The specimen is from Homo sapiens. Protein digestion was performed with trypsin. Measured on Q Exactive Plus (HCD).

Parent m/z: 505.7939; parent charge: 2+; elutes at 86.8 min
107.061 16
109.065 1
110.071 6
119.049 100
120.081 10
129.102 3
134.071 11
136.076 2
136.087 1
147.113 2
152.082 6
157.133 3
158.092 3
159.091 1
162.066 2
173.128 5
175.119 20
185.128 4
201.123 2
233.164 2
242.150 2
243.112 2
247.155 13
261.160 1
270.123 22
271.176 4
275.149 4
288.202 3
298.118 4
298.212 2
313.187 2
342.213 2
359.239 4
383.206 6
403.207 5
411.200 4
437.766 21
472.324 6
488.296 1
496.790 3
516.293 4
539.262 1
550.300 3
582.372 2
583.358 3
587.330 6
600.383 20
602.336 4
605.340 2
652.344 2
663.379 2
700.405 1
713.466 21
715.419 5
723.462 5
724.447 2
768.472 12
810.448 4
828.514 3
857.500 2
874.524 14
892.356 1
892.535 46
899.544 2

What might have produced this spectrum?
(-17.03)-QWIALLQR - 90%

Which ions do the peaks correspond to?
158.09 y1-NH3
159.09 W immonium
175.12 y1
270.12 a2
298.12 b2
298.21 IAL internal
383.21 a3
411.20 b3
496.79 precursor-H2O²⁺
583.36 y5-NH3
600.38 y5
713.47 y6
899.54 y7

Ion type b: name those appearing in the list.
b2 and b3.

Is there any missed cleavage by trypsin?
It has none.